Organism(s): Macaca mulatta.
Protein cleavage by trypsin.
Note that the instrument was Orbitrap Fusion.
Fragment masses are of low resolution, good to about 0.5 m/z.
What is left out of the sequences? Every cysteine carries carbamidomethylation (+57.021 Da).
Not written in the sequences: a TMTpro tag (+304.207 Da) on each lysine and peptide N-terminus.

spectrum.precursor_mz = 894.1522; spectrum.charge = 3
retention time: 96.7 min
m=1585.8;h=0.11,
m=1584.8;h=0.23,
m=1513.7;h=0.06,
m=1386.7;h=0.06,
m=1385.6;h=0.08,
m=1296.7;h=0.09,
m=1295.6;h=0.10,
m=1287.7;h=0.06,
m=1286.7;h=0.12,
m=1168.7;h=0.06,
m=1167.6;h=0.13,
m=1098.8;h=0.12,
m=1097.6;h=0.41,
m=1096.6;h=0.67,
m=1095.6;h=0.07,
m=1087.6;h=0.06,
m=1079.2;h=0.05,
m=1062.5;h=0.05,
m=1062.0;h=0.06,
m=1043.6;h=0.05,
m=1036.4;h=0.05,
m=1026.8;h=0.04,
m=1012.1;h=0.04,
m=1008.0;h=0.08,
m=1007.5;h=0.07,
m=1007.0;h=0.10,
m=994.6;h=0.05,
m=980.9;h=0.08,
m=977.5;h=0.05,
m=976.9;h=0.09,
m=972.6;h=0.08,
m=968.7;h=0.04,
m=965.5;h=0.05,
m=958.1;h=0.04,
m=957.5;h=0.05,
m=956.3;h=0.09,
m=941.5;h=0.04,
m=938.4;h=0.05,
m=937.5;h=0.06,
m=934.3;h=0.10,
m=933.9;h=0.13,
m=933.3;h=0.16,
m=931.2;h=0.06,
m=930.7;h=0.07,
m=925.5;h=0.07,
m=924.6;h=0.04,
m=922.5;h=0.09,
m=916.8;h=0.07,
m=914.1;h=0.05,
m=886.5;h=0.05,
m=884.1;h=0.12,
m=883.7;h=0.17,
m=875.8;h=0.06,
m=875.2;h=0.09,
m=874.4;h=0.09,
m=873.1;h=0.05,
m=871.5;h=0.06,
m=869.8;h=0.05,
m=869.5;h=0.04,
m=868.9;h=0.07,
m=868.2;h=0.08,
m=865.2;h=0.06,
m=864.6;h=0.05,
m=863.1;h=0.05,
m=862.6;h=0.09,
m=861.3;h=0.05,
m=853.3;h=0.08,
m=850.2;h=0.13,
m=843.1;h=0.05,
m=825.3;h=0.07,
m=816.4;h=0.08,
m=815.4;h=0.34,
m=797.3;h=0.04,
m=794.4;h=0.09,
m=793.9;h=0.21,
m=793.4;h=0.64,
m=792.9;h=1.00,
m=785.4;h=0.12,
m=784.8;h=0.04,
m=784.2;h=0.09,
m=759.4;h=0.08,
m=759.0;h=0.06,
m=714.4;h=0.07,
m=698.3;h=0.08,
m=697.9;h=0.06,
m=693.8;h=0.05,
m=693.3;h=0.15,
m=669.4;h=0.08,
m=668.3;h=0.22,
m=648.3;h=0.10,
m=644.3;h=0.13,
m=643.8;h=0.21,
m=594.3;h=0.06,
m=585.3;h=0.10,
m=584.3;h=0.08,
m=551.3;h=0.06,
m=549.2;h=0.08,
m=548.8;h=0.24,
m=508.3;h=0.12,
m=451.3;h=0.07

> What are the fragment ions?
- y1, 451.3
- y2, 508.3
- y7²⁺, 548.8
- b2, 551.3
- y8²⁺, 584.3
- b10²⁺, 643.8
- y9²⁺, 648.3
- y3, 668.3
- y3+i, 669.4
- b11²⁺, 693.3
- y10²⁺, 697.9
- b3, 714.4
- b4, 785.4
- b13²⁺, 792.9
- y4, 815.4
- y4+i, 816.4
- y5, 886.5
- b16²⁺, 933.9
- b17²⁺, 1007.0
- b7, 1043.6
- y7, 1096.6
- y7+i, 1097.6
- y8, 1167.6
- y8+i, 1168.7
- b10, 1286.7
- b10+i, 1287.7
- y9, 1295.6
- y9+i, 1296.7
- b11, 1385.6
- b11+i, 1386.7
- b12, 1513.7
- b13, 1584.8
- b13+i, 1585.8

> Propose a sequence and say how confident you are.
FVYAGSNSGVVQAPLAFCGK
Confidence: very high, 99%